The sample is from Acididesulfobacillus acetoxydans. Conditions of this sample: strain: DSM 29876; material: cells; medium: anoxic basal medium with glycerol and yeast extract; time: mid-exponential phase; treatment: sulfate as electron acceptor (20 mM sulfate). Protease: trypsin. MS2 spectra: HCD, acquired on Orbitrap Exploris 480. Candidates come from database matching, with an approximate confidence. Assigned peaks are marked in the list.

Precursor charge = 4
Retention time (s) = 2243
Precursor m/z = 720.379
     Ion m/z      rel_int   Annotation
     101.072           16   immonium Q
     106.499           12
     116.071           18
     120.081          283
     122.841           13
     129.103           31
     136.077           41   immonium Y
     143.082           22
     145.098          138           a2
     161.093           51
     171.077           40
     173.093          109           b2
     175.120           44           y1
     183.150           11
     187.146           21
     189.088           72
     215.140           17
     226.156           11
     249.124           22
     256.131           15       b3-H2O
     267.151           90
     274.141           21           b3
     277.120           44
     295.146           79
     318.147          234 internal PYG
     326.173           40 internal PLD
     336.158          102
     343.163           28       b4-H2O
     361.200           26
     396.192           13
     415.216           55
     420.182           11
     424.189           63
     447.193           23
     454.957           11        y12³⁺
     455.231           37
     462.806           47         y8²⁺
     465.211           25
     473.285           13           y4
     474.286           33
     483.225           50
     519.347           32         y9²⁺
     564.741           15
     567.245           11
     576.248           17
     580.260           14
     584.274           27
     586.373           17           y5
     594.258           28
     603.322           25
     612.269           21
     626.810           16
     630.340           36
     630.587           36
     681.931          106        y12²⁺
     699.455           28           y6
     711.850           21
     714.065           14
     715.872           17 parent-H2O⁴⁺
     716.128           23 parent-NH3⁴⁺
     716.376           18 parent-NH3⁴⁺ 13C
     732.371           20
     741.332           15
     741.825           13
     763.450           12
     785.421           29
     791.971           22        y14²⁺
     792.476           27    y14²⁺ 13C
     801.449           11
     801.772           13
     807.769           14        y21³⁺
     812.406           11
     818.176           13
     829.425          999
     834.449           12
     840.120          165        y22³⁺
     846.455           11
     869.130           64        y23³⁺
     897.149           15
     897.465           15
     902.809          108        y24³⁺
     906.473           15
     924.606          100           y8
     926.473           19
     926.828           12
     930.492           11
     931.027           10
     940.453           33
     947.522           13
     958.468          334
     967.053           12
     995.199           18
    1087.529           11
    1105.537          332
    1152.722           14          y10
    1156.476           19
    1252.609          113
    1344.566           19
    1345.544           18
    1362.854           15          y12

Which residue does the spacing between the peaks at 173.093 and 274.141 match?
Subtraction gives 101.048, which matches the residue mass of threonine (T) (101.048).

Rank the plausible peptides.
TATSPYGRDESMGYPLDLPKLLAQVR (0.99)
Likely also present: STFFEPEELWR [z=2] - b2 (189.088) | b3 (336.158) | y2 (361.200) | y3 (474.286) | b4 (483.225) | b5 (612.269) | y5 (732.371) | y6 (829.425) | y7 (958.468) | y8 (1105.537) | y9 (1252.609)